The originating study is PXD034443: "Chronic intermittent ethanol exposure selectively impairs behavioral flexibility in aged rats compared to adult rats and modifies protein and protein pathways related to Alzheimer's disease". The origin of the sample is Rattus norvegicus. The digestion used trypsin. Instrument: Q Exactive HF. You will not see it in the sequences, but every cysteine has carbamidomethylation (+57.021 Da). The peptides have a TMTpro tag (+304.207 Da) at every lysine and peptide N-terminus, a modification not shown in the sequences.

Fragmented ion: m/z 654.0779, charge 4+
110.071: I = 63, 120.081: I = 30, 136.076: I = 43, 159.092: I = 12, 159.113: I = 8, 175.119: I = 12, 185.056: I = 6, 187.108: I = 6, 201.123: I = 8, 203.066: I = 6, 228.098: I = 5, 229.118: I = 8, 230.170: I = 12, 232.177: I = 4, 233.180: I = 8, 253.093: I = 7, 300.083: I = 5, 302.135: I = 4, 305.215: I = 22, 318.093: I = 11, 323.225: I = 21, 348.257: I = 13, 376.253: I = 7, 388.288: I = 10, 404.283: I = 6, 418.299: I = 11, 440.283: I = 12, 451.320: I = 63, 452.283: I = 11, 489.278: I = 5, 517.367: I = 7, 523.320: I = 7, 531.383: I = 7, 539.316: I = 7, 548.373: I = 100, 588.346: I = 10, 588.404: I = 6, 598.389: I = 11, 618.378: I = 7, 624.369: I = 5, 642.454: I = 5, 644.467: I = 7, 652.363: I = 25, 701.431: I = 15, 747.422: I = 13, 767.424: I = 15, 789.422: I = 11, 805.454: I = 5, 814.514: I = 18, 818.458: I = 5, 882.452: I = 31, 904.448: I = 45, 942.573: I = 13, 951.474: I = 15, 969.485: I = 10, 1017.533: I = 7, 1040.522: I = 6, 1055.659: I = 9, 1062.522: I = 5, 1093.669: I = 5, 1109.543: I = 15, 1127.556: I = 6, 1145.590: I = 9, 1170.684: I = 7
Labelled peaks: y1+ +K at 451.320 | y2+ +P at 548.373 | b1+ +F at 452.283 | b2+ +S at 539.316 | b4+ +DL at 767.424 | b5+ +D at 882.452 | b6+ +S at 969.485 | b7+ +A at 1040.522 | b8+ +S at 1127.556 | b6-H2O+ at 951.474 | b8-H2O+ at 1109.543 | internal-DSD-H2O at 300.083 | internal-SVD at 302.135 | internal-DSD at 318.093 | immonium F at 120.081 | immonium Y at 136.076 | cleaved tag at 305.215
Peptide candidates: {"FSDLDSASVDSDMYDLPK": "99%"}
Elemental formula: C102[13C]14H179N21[15N]4O40S; Theoretical neutral mass: 2612.2813 Da; Share of listed intensity explained: 43%; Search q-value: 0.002; Observed mass: 2612.282 Da; Stretches of unproven order: D3-L4, V9-L16